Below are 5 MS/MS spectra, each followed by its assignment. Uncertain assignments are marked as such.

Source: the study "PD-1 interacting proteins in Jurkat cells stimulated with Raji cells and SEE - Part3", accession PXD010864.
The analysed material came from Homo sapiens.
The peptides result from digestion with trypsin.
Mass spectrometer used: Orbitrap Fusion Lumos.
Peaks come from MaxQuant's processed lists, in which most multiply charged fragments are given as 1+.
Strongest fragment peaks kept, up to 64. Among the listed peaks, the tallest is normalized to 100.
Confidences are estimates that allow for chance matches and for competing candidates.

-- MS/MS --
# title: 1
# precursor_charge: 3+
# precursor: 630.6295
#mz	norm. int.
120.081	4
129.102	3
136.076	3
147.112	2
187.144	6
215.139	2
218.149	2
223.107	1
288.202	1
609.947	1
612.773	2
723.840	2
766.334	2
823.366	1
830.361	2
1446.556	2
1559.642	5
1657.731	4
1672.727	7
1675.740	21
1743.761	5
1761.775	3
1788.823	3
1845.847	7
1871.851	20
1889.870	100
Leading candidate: TLNDMRQEYEQLIAK and a calcium ion in place of two protons (+37.947 Da), position not fixed by the fragments
How sure: 0.90
Annotation: y1 (147.112), y2 (218.149), y11²⁺ (723.840), y13 (1675.740), y14 (1788.823), b2 (215.139), b11 (1446.556), b12 (1559.642), b13 (1672.727), b14 (1743.761), y1-H2O (129.102), y13-H2O (1657.731), a2 (187.144), prec (1889.870), imm. Y (136.076)

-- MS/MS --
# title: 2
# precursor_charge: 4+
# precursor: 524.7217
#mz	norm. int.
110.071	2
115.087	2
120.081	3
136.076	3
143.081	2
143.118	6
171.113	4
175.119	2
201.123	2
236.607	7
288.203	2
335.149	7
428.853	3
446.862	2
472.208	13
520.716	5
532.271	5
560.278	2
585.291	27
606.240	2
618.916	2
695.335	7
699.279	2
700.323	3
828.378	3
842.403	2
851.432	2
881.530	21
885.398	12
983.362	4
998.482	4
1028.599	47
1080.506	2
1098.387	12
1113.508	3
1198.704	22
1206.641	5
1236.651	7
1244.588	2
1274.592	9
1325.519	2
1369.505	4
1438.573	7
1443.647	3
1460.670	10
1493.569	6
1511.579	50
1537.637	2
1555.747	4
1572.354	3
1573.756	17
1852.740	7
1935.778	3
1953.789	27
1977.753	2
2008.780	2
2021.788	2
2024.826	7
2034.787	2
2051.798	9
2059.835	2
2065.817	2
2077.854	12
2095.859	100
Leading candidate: AATGEEVSAEDLGGADLHC[+57.0215]R with a calcium ion in place of two protons (+37.947 Da); the site is not settled
How sure: 0.90
Annotation: y1 (175.119), y2 (335.149), y3 (472.208), y3²⁺ (236.607), y4 (585.291), y5 (700.323), y7 (828.378), y8 (885.398), y9 (998.482), y10 (1113.508), y13 (1438.573), y14 (1537.637), y17 (1852.740), y18 (1953.789), y19 (2024.826), b2 (143.081), b10 (983.362), b11 (1098.387), b14 (1325.519), b16 (1511.579), y18-H2O (1935.778), b16-H2O (1493.569), a2 (115.087), prec (2095.859), imm. H (110.071)

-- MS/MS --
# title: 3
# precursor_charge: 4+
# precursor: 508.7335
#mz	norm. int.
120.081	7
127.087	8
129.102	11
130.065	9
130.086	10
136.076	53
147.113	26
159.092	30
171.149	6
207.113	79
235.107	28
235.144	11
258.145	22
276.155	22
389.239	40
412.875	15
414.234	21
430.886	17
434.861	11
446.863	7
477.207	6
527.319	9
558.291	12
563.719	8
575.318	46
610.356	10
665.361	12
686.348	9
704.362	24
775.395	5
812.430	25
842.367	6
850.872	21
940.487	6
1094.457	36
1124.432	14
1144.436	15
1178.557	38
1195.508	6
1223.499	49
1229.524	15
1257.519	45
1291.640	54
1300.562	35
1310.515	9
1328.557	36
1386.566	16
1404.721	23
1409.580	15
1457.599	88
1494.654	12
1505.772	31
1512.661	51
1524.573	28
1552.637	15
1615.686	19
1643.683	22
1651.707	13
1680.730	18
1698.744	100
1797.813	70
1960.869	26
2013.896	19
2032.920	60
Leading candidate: AYVWDNNKDLAEWLEK with a calcium ion in place of two protons (+37.947 Da); the site is not settled
How sure: 0.90
Annotation: y1 (147.113), y2 (276.155), y3 (389.239), y4 (575.318), y5 (704.362), y6 (775.395), y12 (1512.661), y13 (1698.744), y14 (1797.813), y15 (1960.869), b2 (235.107), b9 (1144.436), b10 (1257.519), b11 (1328.557), b12 (1457.599), b13 (1643.683), y1-H2O (129.102), y1-NH3 (130.086), y2-H2O (258.145), y4-NH3 (558.291), y5-H2O (686.348), y12-H2O (1494.654), y13-H2O (1680.730), b9-H2O²⁺ (563.719), a2 (207.113), a10 (1229.524), a11 (1300.562), a13 (1615.686), imm. Y (136.076), imm. W (159.092)

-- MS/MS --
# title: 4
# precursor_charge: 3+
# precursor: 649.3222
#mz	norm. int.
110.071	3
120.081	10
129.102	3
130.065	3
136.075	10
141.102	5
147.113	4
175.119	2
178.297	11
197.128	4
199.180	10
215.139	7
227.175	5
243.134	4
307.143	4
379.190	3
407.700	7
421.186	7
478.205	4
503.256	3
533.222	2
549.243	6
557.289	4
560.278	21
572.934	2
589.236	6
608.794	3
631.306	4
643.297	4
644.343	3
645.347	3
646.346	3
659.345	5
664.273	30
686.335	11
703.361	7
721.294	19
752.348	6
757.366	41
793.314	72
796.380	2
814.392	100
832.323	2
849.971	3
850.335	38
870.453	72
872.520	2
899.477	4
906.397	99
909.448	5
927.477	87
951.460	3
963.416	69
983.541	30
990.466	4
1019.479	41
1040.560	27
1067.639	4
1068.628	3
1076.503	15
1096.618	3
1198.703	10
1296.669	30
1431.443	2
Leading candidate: [+57.0215]-KLEEEQIILEDQNC[+57.0215]K
How sure: 0.30
Runners-up: KLEE[+57.0215]EQIILEDQNC[+57.0215]K - 0.15; KLE[+57.0215]EEQIILEDQNC[+57.0215]K - 0.15; K[+57.0215]LEEEQIILEDQNC[+57.0215]K - 0.15
The fragments leave the site open.
Annotation, assuming the first: y1 (147.113), y2 (307.143), y3 (421.186), y4 (549.243), y5 (664.273), y6 (793.314), y7 (906.397), y8 (1019.479), b4 (557.289), b5 (686.335), b6 (814.392), b6²⁺ (407.700), b7 (927.477), b8 (1040.560), y1-H2O (129.102), b2-H2O²⁺ (141.102), b6-H2O (796.380), a7 (899.477), internal II-CO (199.180), internal LE-CO (215.139), internal II (227.175), internal LE (243.134)

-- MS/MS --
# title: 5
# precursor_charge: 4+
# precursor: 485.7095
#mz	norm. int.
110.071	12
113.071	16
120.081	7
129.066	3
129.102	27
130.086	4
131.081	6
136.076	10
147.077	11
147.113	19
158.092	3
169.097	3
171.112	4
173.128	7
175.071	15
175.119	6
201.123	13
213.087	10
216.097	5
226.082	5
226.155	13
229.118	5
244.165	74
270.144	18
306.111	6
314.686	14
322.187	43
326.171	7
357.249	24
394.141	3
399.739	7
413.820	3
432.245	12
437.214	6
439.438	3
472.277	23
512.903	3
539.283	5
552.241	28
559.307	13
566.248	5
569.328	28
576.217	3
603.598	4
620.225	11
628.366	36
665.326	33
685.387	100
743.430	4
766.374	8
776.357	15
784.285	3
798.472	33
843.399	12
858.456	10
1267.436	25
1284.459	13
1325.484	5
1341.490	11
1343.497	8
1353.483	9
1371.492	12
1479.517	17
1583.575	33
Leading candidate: NEC[+57.0215]FLSHKDDSPDLPK and a calcium ion in place of two protons (+37.947 Da), position not fixed by the fragments
How sure: 0.90
Annotation: y1 (147.113), y2 (244.165), y3 (357.249), y4 (472.277), y5 (569.328), y13³⁺ (512.903), b9²⁺ (566.248), b10 (1284.459), b11 (1371.492), b13 (1583.575), y1-H2O (129.102), y1-NH3 (130.086), y2-H2O (226.155), b2-H2O (226.082), b10-NH3 (1267.436), b11-H2O (1353.483), a2 (216.097), a11 (1343.497), internal PDL (326.171), imm. H (110.071), imm. F (120.081)